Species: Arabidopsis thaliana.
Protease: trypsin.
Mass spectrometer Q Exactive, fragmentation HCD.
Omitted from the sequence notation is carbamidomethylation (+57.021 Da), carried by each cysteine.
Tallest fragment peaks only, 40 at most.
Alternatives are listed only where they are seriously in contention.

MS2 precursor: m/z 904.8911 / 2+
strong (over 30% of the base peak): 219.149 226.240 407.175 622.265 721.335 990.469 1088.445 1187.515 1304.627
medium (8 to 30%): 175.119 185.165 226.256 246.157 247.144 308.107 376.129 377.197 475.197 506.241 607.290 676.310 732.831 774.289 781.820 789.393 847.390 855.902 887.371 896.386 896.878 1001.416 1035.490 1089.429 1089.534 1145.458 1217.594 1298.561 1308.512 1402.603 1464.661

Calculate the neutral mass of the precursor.
First m/z − 1.00728, then × 2: 1807.768 Da.

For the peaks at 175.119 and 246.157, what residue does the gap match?
Delta = 71.038; match: alanine (A) (residue mass 71.037).

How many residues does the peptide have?
Number of residues: 15.

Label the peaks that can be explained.
y1 +R = 175.119, y2 +A = 246.157, y3 +M = 377.197, y4 +E = 506.241, y5 +T = 607.290, y6 +S[Phospho] = 774.289, y7 +L = 887.371, y8 +N = 1001.416, y9 +S = 1088.445, y10 +V = 1187.515, y12 +SQ = 1402.603, y13++ +C = 781.820, b2 +VF = 247.144, b3 +C = 407.175, b5 +SQ = 622.265, b6 +V = 721.335, b9 +SNL = 1035.490, y6-H3PO4 = 676.310, y7-H3PO4 = 789.393, y9-H3PO4 = 990.469, y10-H3PO4 = 1089.534, y11-H3PO4 = 1217.594, y12-H3PO4 = 1304.627, y13-H3PO4 = 1464.661, y13-H3PO4++ = 732.831, a2 = 219.149, parent-H3PO4++ = 855.902, internal FC = 308.107, internal CSQ = 376.129, internal CSQV = 475.197

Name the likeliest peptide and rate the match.
VFCSQVSNLS[Phospho]TEMAR
Est. probability: 0.95
Also possible: nothing close

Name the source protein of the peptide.
Enhancer of mRNA-decapping protein 4 (VCS, Q9LTT8), residues 821 to 835 (not unique: other genes encoding it, 3).